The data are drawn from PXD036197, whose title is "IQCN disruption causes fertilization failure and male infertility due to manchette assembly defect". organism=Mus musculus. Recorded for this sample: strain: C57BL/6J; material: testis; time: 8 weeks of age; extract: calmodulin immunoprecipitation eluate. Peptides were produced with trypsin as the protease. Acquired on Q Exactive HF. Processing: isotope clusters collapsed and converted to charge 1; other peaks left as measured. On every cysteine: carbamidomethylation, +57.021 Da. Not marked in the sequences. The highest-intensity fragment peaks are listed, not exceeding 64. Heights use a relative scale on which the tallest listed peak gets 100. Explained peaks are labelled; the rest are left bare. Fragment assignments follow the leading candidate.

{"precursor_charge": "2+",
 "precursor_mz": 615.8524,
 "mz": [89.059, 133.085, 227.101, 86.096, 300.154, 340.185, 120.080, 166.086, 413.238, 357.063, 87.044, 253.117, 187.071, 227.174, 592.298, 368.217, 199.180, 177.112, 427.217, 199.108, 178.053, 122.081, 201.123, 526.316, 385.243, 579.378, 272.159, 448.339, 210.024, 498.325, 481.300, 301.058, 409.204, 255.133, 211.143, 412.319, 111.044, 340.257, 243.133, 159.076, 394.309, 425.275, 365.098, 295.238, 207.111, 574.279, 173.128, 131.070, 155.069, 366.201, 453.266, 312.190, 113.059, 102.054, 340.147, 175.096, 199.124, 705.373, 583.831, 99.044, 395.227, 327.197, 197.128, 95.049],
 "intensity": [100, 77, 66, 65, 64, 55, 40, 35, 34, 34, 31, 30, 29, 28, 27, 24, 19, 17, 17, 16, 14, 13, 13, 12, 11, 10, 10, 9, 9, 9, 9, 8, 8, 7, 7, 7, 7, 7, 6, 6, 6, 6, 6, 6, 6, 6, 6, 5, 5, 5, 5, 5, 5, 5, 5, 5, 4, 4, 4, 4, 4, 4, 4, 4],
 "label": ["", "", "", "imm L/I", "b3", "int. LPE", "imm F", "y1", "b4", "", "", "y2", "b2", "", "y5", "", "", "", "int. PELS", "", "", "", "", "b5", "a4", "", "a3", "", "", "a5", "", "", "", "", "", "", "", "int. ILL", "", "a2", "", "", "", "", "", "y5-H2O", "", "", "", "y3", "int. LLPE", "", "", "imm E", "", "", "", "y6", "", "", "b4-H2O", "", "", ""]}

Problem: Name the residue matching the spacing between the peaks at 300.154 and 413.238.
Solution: The peaks are 113.084 apart, matching leucine or isoleucine (L/I) with residue mass 113.084.

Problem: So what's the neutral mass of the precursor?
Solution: 1229.690 Da [(m/z − 1.00728) × 2].

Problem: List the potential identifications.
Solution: GEILLLPELSF - firm, 99%